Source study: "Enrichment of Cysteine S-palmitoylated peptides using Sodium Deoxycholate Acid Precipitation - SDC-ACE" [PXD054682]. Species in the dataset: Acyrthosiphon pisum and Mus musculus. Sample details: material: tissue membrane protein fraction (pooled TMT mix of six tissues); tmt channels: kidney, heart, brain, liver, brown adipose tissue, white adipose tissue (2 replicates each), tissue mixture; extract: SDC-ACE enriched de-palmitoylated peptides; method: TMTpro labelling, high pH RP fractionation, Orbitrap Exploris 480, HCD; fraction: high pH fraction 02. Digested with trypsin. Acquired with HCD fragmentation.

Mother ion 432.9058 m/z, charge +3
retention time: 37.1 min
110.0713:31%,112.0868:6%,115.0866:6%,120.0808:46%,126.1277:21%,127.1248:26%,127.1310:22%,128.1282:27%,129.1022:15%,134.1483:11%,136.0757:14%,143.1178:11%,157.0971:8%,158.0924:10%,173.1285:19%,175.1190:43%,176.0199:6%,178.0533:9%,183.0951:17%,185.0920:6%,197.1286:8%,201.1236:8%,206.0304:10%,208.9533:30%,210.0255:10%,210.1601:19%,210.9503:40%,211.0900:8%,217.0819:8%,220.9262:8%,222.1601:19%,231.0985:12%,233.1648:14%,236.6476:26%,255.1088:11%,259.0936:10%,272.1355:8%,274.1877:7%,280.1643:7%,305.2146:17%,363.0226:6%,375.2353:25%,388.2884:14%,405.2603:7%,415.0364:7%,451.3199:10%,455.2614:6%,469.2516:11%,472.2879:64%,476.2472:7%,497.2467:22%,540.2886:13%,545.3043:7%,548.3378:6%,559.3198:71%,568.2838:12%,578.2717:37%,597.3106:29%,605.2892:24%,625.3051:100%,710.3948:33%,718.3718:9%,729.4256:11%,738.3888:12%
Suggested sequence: DRPGAAGISPTVR
Probability: 99%
Formula: C54H93N19O18; Monoisotopic mass: 1295.6946 Da; Bonds covered: 9 of 12; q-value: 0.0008; Protein: Ral guanine nucleotide dissociation stimulator-like 3 (Rgl3, Q3UYI5); Species: Mus musculus
Interpreted peaks:
110.0713:31% ?,112.0868:6% imm. R-17,115.0866:6% ?,120.0808:46% ?,126.1277:21% ?,127.1248:26% ?,127.1310:22% ?,128.1282:27% ?,129.1022:15% ?,134.1483:11% ?,136.0757:14% ?,143.1178:11% ?,157.0971:8% ?,158.0924:10% y1-17,173.1285:19% ?,175.1190:43% y1,176.0199:6% ?,178.0533:9% ?,183.0951:17% ?,185.0920:6% ?,197.1286:8% ?,201.1236:8% ?,206.0304:10% ?,208.9533:30% ?,210.0255:10% ?,210.1601:19% ?,210.9503:40% ?,211.0900:8% ?,217.0819:8% ?,220.9262:8% ?,222.1601:19% ?,231.0985:12% ?,233.1648:14% ?,236.6476:26% y4(2+),255.1088:11% b2-17,259.0936:10% ?,272.1355:8% b2,274.1877:7% y2,280.1643:7% y5(2+),305.2146:17% ?,363.0226:6% ?,375.2353:25% y3,388.2884:14% ?,405.2603:7% ?,415.0364:7% ?,451.3199:10% ?,455.2614:6% y4-17,469.2516:11% a5,472.2879:64% y4,476.2472:7% ?,497.2467:22% b5,540.2886:13% a6,545.3043:7% ?,548.3378:6% ?,559.3198:71% y5,568.2838:12% b6,578.2717:37% ?,597.3106:29% a7,605.2892:24% ?,625.3051:100% b7,710.3948:33% a8,718.3718:9% ?,729.4256:11% y7,738.3888:12% b8